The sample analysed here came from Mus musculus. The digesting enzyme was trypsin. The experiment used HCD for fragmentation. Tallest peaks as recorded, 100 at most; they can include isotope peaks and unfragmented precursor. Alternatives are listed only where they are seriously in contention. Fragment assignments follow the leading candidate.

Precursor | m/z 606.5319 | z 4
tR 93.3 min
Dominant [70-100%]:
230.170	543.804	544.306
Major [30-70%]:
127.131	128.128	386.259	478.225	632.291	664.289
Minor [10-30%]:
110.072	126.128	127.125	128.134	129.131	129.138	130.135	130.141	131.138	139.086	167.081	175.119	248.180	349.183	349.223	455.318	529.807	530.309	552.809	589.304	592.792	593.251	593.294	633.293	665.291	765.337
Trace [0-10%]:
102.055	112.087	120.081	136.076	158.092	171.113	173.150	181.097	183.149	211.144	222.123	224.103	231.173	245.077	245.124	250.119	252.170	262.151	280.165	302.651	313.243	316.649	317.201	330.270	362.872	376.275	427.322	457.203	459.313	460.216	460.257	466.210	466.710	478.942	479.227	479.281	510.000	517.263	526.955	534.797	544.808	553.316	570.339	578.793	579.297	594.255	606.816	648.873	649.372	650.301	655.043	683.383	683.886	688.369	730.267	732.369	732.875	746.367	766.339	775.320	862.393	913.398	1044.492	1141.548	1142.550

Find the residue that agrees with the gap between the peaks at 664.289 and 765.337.
Measured gap 101.048 versus residue mass 101.048: a match to threonine (T).

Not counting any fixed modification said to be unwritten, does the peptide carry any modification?
Modified: yes (a TMT 6/10/11-plex tag on the N-terminus, phosphorylation on S3, a TMT 6/10/11-plex tag on K6 and phosphorylation on S9).

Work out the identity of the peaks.
immonium E at 102.06 | immonium R-NH3 at 112.09 | tag reporter at 126.13 | tag reporter at 127.13 | tag reporter at 127.13 | tag reporter at 128.13 | tag reporter at 128.13 | tag reporter at 129.13 | tag reporter at 129.14 | tag reporter at 130.14 | tag reporter at 130.14 | tag reporter at 131.14 | y1-NH3 at 158.09 | y1 at 175.12 | internal PL-CO at 183.15 | internal PL at 211.14 | cleaved tag at 230.17 | cleaved tag 13C at 231.17 | internal DE at 245.08 | y2-NH3 at 245.12 | y2 at 262.15 | b1 at 317.20 | y3 at 349.18 | internal PK(tmt)-CO at 427.32 | internal PK(tmt) at 455.32 | y4-H2O at 460.22 | y9-H3PO4++ at 466.21 | y9-H3PO4++ 13C at 466.71 | y4 at 478.23 | y4 13C at 479.23 | b3-H3PO4 at 517.26 | b6-H3PO4++ at 543.80 | b6-H3PO4++ 13C at 544.31 | b6-H3PO4++ 13C2 at 544.81 | b6++ at 592.79 | y5 at 593.25 | b6++ 13C at 593.29 | y5 13C at 594.26 | b4-H3PO4 at 632.29 | b4-H3PO4 13C at 633.29 | b8-H3PO4++ at 648.87 | b8-H3PO4++ 13C at 649.37 | y6 at 664.29 | y6 13C at 665.29 | b4 at 730.27 | b9-H3PO4++ at 732.37 | b9-H3PO4++ 13C at 732.88 | y7 at 765.34 | y7 13C at 766.34 | y8 at 862.39 | y10-H3PO4 at 1044.49 | y11-H3PO4 at 1141.55 | y11-H3PO4 13C at 1142.55

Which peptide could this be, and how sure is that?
{"(tmt)-SMS(ph)DPK(tmt)PLS(ph)PTADESSR": "secure, 99%"}